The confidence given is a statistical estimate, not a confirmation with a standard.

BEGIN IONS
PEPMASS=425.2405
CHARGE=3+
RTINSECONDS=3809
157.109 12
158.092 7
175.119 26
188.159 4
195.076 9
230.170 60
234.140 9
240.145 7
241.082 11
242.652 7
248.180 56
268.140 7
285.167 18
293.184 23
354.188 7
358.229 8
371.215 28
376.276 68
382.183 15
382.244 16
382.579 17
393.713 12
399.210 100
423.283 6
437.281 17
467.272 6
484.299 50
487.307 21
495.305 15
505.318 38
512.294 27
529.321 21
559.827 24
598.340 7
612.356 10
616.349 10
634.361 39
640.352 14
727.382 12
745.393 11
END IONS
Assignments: 230.17 -> intact tag | 268.14 -> b_2-17 | 285.17 -> b_2 | 371.22 -> a_3 | 376.28 -> y_1 | 382.18 -> b_3-17 | 399.21 -> b_3 | 484.30 -> a_4 | 487.31 -> y_2-18 | 505.32 -> y_2 | 512.29 -> b_4 | 612.36 -> a_5 | 616.35 -> y_3-18 | 634.36 -> y_3 | 640.35 -> b_5 | 745.39 -> y_4-17
Suggested sequence: RQNLQEEK(tmt)
Match confidence: firm
Chemical formula: C50[13C]4H93N16[15N]O18
Explained intensity: 60%
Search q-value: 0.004
Taxon: Homo sapiens

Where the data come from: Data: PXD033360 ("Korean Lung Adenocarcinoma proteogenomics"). Sample organism: Homo sapiens. Sample details: material: lung tissue; clinical group: never-smoker lung adenocarcinoma without EGFR or ALK alteration; extract: tryptic peptides, high-pH reversed-phase fraction, global proteome; fraction: 1. For digestion, trypsin was used. MS2 spectra: HCD, acquired on Q Exactive.